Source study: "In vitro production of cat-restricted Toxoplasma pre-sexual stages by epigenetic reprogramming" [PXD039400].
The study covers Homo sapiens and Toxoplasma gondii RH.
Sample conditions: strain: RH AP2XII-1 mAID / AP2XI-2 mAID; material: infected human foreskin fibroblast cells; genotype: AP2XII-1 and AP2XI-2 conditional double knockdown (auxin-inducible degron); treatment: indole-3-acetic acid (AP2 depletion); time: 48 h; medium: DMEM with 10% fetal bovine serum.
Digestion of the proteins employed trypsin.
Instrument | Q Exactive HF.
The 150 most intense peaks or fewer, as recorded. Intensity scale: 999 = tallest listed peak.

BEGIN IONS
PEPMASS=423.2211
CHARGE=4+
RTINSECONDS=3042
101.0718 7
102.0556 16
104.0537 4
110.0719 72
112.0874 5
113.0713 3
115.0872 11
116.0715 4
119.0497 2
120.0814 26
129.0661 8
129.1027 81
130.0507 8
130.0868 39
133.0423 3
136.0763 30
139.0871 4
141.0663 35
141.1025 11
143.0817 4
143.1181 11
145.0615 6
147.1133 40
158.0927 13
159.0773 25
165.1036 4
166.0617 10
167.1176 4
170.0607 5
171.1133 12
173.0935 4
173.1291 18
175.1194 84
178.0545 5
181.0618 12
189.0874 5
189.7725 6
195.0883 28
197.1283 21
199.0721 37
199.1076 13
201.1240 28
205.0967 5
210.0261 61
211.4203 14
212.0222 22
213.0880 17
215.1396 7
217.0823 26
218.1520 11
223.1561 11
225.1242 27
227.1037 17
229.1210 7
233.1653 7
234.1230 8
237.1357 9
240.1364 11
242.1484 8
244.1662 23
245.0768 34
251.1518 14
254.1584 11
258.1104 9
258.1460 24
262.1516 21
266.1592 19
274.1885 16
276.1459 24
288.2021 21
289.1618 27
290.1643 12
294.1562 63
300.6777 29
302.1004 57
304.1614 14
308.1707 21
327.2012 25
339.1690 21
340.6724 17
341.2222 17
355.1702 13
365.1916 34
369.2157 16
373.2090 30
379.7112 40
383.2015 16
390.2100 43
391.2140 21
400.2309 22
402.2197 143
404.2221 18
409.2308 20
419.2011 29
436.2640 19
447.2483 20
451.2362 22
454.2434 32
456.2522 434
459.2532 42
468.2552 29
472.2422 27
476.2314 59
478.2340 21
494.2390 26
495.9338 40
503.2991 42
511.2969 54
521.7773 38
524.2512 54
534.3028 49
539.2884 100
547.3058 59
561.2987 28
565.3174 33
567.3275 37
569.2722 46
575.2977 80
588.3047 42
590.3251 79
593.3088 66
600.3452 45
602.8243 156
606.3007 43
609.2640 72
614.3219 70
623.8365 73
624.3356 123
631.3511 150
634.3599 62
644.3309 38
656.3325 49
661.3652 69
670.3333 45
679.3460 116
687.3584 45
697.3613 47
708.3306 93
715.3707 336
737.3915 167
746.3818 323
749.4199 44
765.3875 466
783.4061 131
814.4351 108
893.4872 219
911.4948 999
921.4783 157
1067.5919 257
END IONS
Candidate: ADEGLHGVPVDRAPEK
Confidence in the match: 99%
Explained intensity: 45% | Protein match: Transcription elongation factor A TFIIS (BN1205_014110, A0A0F7USK4) | Position in protein: 212-227 | Species: Toxoplasma gondii | Observed mass: 1688.855 Da
Matched peaks:
mz,ion
102.0556,imm(E)
110.0719,imm(H)
112.0874,imm(R-NH3)
129.1027,y1-H2O
130.0868,y1-NH3
143.1181,GL-CO internal
147.1133,y1
159.0773,a2
171.1133,GL internal
195.0883,HG internal
197.1283,VP internal
199.1076,PE-CO internal
217.0823,DE-CO internal
223.1561,LH-CO internal
227.1037,PE internal
245.0768,DE internal
251.1518,LH internal
258.1460,y2-H2O
294.1562,HGV internal
300.6777,y5++
302.1004,DEG internal
308.1707,GLH internal
365.1916,GLHG internal
373.2090,y3
402.2197,y11+++
447.2483,y8-H2O++
454.2434,RAPE internal
456.2522,y8++
468.2552,PVDR internal
472.2422,b14+++
534.3028,y10++
600.3452,y5
602.8243,y11++
697.3613,y6-H2O
715.3707,y6
814.4351,y7
893.4872,y8-H2O
911.4948,y8
1067.5919,y10